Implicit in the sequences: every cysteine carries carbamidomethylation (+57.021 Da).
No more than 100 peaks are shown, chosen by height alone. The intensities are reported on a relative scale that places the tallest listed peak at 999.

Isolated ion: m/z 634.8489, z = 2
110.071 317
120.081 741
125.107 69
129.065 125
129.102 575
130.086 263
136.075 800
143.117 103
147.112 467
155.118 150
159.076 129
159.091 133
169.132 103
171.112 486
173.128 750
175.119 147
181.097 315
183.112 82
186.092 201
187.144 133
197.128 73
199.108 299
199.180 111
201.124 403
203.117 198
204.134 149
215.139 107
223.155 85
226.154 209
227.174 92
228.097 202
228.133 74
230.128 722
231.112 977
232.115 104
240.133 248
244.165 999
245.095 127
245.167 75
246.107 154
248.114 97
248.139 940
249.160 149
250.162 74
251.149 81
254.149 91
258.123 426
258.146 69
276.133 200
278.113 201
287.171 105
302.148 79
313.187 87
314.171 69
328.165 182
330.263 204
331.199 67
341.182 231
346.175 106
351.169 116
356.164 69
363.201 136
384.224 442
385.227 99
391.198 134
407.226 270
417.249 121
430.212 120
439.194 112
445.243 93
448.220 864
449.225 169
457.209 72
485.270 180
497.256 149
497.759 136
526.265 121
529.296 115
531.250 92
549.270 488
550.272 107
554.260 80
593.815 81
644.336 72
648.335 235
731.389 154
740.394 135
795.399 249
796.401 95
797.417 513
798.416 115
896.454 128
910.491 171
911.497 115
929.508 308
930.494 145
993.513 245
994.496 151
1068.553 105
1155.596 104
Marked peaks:
| m/z | ion |
|---|---|
| 147.112 | y1 +K |
| 244.165 | y2 +P |
| 407.226 | y3 +Y |
| 740.394 | y6 +GYI |
| 797.417 | y7 +G |
| 910.491 | y8 +L |
| 1068.553 | y10 +GT |
| 1155.596 | y11 +S |
| 201.124 | b2 +LS |
| 258.146 | b3 +G |
| 529.296 | b6 +TLG |
| 129.102 | y1-H2O |
| 130.086 | y1-NH3 |
| 226.154 | y2-H2O |
| 526.265 | y10-NH3++ |
| 183.112 | b2-H2O |
| 240.133 | b3-H2O |
| 341.182 | b4-H2O |
| 173.128 | a2 |
| 228.097 | SGT-H2O internal |
| 228.133 | LGG internal |
| 246.107 | SGT internal |
| 278.113 | GGY internal |
| 391.198 | LGGY internal |
| 136.075 | imm(Y) |
| 245.167 | y2 isotope |
| 798.416 | y7 isotope |
| 911.497 | y8 isotope |
Hits:
* LSGTLGGYIYPK (confidence 0.99)
Calculated monoisotopic mass: 1267.6812 Da; Mass error: +1.6 ppm; Intensity explained: 34%; Bonds covered: 9 of 11; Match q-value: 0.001; Protein match: Ssy5 protein (DASC09_049640, A0AAV5QSA9); Location: 334-345; Order not fixed by the main ion series: G7-I9

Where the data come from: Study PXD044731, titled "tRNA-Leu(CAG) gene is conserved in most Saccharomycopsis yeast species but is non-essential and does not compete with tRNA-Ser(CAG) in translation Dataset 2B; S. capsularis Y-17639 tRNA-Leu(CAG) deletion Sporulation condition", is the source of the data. Taxon: Saccharomycopsis capsularis. The sample: strain: NRRL Y-17639; genotype: tRNA-Leu(CAG) deletion; material: cells; treatment: sporulation condition; medium: YM agar; time: 24 days at 25 °C. Proteolytic enzyme: trypsin. The instrument was Q Exactive, and the fragmentation method was HCD.